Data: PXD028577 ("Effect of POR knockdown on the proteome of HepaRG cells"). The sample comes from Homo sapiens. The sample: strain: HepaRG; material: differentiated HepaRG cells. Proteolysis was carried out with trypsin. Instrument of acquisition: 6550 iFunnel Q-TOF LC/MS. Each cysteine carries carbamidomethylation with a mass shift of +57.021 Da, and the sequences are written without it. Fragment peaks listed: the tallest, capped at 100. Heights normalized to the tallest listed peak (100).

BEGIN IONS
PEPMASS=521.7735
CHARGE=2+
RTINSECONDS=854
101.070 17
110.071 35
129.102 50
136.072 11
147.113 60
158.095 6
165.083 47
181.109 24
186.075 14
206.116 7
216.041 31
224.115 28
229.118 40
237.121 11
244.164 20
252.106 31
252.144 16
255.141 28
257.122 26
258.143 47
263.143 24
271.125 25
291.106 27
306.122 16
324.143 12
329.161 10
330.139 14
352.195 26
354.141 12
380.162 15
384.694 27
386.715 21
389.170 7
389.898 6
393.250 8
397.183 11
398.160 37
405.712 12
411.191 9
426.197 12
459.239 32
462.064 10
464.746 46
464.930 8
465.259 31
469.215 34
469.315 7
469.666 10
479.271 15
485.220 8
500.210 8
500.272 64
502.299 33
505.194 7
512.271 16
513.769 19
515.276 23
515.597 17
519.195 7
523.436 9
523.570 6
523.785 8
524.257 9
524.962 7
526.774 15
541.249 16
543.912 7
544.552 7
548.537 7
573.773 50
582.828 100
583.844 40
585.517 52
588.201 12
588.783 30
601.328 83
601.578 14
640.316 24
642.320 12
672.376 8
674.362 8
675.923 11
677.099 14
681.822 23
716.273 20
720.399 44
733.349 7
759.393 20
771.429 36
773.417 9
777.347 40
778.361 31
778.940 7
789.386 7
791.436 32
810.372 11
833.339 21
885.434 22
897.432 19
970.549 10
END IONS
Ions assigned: 147.11 (y1) | 502.30 (y4) | 720.40 (y6) | 791.44 (y7) | 464.75 (y8++) | 252.11 (b2) | 541.25 (b5) | 271.13 (b5++) | 640.32 (b6) | 384.69 (b7++) | 129.10 (y1-H2O) | 258.14 (y2-NH3) | 352.20 (y6-NH3++) | 224.12 (a2) | 101.07 (Imm-Q) | 110.07 (Imm-H)
Assignment: (carb)-AHAFAVQQK
Assignment confidence: 85%
Modified residues: carbamylation on the N-terminus
Calculated mass: 1041.5356 Da
Precursor error: -3.0 ppm
Explained intensity: 25%
Cleavages seen: 7 of 8
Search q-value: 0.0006
Observed mass: 1041.532 Da
Residues the ladder does not order: F4-A5